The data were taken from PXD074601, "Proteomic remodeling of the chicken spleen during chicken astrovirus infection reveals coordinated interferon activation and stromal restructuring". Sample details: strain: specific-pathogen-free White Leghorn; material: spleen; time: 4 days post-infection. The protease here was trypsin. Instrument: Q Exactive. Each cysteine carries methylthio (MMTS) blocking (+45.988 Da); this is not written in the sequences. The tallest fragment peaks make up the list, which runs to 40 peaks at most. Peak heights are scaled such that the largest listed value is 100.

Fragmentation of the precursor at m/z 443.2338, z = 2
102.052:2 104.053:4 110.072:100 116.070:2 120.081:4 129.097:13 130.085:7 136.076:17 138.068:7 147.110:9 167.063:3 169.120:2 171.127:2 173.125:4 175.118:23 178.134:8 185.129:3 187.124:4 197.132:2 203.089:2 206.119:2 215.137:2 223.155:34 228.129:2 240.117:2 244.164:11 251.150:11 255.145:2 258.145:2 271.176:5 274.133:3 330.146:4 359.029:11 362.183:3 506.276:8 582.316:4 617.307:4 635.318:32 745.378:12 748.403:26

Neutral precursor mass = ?
Subtract 1.00728 from the m/z and multiply the result by 2: 884.453 Da.

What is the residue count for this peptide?
It contains 7 residues.

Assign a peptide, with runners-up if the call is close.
{"HIESMIR": "almost certain"}

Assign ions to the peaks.
imm H = 110.07, a2 = 223.16, y5 = 635.32, y6 = 748.40, y1 = 175.12, b2 = 251.15, y4 = 506.28, y2-NH3 = 271.18, y5-H2O = 617.31, imm M = 104.05, b3-H2O = 362.18

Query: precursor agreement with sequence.
By calculation the m/z is 443.2342, which means an error of -0.9 ppm.

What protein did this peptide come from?
DNA replication licensing factor MCM2 (RCJMB04_4e20, Q5ZLZ1), residues 750 to 756 (shared; other genes: 1).